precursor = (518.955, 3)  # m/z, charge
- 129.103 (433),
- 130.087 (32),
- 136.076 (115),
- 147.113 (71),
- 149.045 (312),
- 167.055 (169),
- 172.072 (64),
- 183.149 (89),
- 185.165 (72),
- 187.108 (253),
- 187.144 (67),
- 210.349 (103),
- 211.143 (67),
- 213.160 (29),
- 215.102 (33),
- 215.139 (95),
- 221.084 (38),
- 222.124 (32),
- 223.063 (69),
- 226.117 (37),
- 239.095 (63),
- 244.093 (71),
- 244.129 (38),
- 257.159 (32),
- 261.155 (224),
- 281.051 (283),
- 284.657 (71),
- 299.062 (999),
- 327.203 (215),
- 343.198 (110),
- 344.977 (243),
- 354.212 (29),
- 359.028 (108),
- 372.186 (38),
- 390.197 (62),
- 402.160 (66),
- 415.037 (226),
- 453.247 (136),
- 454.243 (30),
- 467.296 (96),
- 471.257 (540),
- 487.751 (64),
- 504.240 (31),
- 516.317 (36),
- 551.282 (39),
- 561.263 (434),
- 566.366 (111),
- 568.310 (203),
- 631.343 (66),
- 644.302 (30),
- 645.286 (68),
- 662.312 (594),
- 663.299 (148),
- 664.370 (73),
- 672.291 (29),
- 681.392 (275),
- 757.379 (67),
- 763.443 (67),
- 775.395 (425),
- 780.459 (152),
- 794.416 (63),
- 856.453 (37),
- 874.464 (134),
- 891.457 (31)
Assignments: 129.10: y1-H2O, 130.09: y1-NH3, 147.11: y1, 172.07: int(GN), 183.15: int(PL-CO), 185.17: int(LV-CO), 187.11: a2, 187.14: int(LT-CO), 211.14: int(PL), 213.16: int(LV), 215.10: b2, 215.14: int(LT), 226.12: int(QP), 244.09: int(NE), 244.13: y2-NH3, 257.16: int(KQ), 261.16: y2, 284.66: b5²⁺, 343.20: b3, 354.21: int(KQP), 372.19: y3-H2O, 390.20: y3, 402.16: int(TGNE), 453.25: b4-H2O, 467.30: int(KQPL), 471.26: b4, 504.24: y4, 551.28: b5-NH3, 561.26: y5, 568.31: b5, 644.30: y6-H2O, 645.29: y6-NH3, 662.31: y6, 664.37: b6-NH3, 681.39: b6, 757.38: y7-H2O, 763.44: b7-NH3, 775.40: y7, 780.46: b7, 856.45: y8-H2O, 874.46: y8
Best match: DVKQPLVLTGNENK 0.99
PTMs: none; Chemical formula: C67H115N19O23; Calculated monoisotopic mass: 1553.8413 Da; Intensity explained: 61%; Backbone bonds with an ion: 12 of 13; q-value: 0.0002; Measured neutral mass: 1553.843 Da

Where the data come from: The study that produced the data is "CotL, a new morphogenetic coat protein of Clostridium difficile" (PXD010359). The sample is from Clostridioides difficile 630. Peptides were generated by digestion with trypsin. MS2 spectra: HCD, acquired on Q Exactive HF.